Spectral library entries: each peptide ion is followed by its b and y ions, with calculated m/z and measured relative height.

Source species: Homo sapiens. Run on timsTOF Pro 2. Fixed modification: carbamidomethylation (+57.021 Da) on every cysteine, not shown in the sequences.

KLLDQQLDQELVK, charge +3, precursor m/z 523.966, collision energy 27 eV
- 355.270[28.7] [b3]
- 363.711[79.5] [b6^2]
- 470.297[37.4] [b4]
- 477.766[94.8] [b8^2]
- 488.308[38.3] [y4]
- 598.356[43.0] [b5]
- 606.317[91.7] [b10^2]
- 616.366[70.8] [y5]
- 726.414[24.4] [b6]
- 731.393[100.0] [y6]
- 839.499[38.3] [b7]
- 844.477[36.5] [y7]
- 972.536[38.3] [y8]
- 1211.627[29.1] [b10]

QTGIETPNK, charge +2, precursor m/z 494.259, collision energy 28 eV
- 358.208[62.9] [y3]
- 459.256[83.3] [y4]
- 588.299[67.1] [y5]
- 630.309[55.7] [b6]
- 701.383[37.7] [y6]
- 758.404[100.0] [y7]
- 859.452[41.9] [y8]

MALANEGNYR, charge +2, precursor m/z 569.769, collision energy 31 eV
- 316.169[24.3] [b3]
- 338.182[15.3] [y2]
- 387.206[10.1] [b4]
- 509.247[48.5] [y4]
- 638.289[35.1] [y5]
- 752.332[88.2] [y6]
- 823.369[100.0] [y7]
- 936.453[31.3] [y8]
- 1007.490[15.1] [y9]

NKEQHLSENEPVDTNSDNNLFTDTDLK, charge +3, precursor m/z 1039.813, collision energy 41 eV
- 476.271[81.2] [y4]
- 750.389[78.2] [b6]
- 760.852[44.4] [b13^2]
- 837.421[94.0] [b7]
- 839.415[32.3] [y7]
- 868.398[100.0] [b15^2]
- 911.914[82.7] [b16^2]
- 954.945[7.5] [y17^2]
- 1083.470[76.7] [b19^2]
- 1438.147[80.5] [y25^2]